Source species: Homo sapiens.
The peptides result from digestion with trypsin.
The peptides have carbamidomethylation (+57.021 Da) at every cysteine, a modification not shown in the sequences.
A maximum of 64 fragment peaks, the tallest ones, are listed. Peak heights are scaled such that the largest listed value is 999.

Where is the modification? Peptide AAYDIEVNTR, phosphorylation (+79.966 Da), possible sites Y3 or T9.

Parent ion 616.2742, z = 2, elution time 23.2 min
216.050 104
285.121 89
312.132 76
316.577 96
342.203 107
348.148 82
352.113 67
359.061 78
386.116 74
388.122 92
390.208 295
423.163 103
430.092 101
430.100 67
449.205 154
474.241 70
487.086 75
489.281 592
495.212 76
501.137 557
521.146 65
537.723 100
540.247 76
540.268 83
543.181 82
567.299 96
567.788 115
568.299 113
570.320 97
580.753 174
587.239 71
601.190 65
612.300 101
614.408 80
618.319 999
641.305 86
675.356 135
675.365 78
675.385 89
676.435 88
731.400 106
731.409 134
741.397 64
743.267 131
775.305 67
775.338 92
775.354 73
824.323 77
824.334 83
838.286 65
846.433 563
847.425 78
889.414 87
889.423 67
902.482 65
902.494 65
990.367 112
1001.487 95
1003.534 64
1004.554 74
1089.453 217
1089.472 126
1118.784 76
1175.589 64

Judged by y4 at 489.281, y5 at 618.319 and y7 at 846.433, the fit is to Y3 and not to T9. The modification is assigned to Y3: AAY(+79.97)DIEVNTR.

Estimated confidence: 0.99
Ions assigned:
  342.20 int. IEV
  359.06 int. Y(+79.97)D
  386.12 b3
  390.21 y3
  430.10 int. AY(+79.97)D
  489.28 y4
  501.14 b4
  580.75 y9^2
  601.19 int. Y(+79.97)DIE
  618.32 y5
  731.41 y6
  743.27 b6
  824.32 b7-H2O
  846.43 y7
  1089.45 y8